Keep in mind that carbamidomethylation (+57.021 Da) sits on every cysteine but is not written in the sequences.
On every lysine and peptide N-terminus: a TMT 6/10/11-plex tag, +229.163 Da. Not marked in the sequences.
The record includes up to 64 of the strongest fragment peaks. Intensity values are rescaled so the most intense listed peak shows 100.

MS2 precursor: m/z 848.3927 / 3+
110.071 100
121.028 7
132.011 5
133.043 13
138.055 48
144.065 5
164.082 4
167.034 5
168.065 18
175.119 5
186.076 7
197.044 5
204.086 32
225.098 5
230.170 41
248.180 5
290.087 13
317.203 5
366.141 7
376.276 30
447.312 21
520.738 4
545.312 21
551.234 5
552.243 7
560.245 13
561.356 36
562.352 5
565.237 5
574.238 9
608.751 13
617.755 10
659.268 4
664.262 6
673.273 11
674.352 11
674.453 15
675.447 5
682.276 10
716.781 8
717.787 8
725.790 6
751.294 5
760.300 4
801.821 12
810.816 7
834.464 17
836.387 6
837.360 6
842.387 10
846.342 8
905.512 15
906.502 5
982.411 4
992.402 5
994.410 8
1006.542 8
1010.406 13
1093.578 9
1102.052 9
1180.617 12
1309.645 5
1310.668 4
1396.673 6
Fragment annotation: 110.07 is immonium H | 133.04 is immonium C(cam) | 230.17 is intact tag | 317.20 is b1+ | 376.28 is y1+ | 447.31 is y2+ | 545.31 is b3+ | 561.36 is y3+ | 565.24 is b7-H2O++ | 574.24 is b7++ | 608.75 is b8-H2O++ | 617.76 is b8++ | 673.27 is b9-H2O++ | 674.35 is b4+ | 682.28 is b9++ | 716.78 is b10-H2O++ | 725.79 is b10++ | 760.30 is b11-H2O++ | 810.82 is b12-H2O++ | 834.46 is y5+ | 842.39 is parent-H2O+++ | 846.34 is b13-H2O++ | 905.51 is y6+ | 994.41 is b6+ | 1006.54 is y7+ | 1093.58 is y8+ | 1180.62 is y9+ | 1309.65 is y10+ | 1396.67 is y11+
Possible sequences:
- SLDECCH[Oxidation]SESSTACLNAK	0.90
Modifications: oxidation on H7
Calculated mass: 2542.1504 Da
Precursor mass error: +2.3 ppm
Share of listed intensity explained: 59%
Cleavages seen: 14 of 17
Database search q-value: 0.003
Order taken from the database: L2-D3, C14-L15

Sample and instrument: organism=Bos taurus. Experimental condition: material: serum; time: 12-24 h after calving; mixed groups: retained placenta and physiologic puerperium samples plus pooled internal standard. Proteins were proteolysed with trypsin. The instrument in this experiment was Q Exactive.